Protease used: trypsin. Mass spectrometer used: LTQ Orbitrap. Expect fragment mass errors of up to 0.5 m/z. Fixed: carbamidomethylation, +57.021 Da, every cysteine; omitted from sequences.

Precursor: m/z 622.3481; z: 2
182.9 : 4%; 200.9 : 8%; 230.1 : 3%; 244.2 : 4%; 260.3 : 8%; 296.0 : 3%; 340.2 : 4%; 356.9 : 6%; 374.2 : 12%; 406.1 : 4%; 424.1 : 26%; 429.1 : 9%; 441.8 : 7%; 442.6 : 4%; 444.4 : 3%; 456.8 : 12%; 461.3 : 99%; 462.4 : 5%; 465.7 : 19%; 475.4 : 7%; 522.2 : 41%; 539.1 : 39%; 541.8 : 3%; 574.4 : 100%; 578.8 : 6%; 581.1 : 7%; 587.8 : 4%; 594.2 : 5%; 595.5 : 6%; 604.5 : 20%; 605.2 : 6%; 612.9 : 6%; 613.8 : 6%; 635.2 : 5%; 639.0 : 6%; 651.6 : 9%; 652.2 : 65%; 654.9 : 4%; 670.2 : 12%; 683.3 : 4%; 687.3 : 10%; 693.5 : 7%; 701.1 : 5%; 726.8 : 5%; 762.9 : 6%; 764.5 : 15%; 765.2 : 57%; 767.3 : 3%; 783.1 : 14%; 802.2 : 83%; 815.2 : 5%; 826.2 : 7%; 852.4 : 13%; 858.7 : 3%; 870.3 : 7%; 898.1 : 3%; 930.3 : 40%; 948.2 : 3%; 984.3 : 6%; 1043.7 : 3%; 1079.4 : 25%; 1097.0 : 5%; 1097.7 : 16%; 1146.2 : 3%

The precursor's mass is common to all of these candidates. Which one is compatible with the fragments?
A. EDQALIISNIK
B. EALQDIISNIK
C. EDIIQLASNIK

Option B. Matching b and y ions: 11 for A, 17 for B and 7 for C.

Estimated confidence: confident, 99%
Assignments: 574.4: y5 | 461.3: y4 | 802.2: y7 | 652.2: b6-H2O | 765.2: b7-H2O | 522.2: y9(2+) | 930.3: y8 | 539.1: b5-H2O | 424.1: b4-H2O | 1079.4: b10-H2O | 465.7: y8(2+) | 1097.7: b10 or y10-NH3 | 783.1: b7 | 852.4: b8-H2O | 374.2: y3 | 670.2: b6 | 456.8: y8-H2O(2+) | 687.3: y6 | 260.3: y2 | 200.9: b2 | 870.3: b8 | 984.3: b9 | 462.4: y4 iso1 | 182.9: b2-H2O | 296.0: b3-H2O